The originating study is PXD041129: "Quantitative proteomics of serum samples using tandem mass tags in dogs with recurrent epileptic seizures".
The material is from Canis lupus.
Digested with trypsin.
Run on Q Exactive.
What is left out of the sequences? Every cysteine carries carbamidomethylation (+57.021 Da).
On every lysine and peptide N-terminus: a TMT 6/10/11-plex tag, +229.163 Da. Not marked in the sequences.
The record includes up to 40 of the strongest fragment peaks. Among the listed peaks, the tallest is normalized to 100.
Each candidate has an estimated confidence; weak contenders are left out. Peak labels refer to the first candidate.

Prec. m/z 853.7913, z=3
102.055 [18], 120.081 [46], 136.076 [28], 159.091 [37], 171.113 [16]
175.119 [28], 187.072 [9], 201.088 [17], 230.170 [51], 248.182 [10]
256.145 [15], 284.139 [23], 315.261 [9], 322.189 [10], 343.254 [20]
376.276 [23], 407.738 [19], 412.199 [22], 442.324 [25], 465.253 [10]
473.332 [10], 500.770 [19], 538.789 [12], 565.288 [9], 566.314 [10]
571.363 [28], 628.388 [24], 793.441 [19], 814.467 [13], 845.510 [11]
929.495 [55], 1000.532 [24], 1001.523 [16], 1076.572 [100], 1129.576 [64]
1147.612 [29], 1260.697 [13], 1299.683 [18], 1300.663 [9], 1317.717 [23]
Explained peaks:
175.12	y1
322.19	y2
566.31	y4
793.44	y6
1076.57	y8
538.79	y8++
1147.61	y9
1260.70	y10
1317.72	y11
343.25	b1
442.32	b2
571.36	b3
628.39	b4
814.47	b5
929.50	b6
1000.53	b7
1129.58	b8
1299.68	b10
315.26	a1
171.11	int(IG)
187.07	int(EG)
201.09	int(AE)
256.15	int(PW-CO)
284.14	int(PW)
412.20	int(PWQ)
102.06	immonium E
120.08	immonium F
159.09	immonium W
230.17	tag ion
Possible peptides:
- IVEGWDAEIGLAPWQVMLFR (99%)
Mods: only the fixed ones; Calculated mass: 2558.3558 Da; Precursor error: -1.5 ppm; Explained intensity: 83%; Bond coverage: 16 of 19; Protein match: Prothrombin (F2, A0A8C0SEK6); Measured neutral mass: 2558.352 Da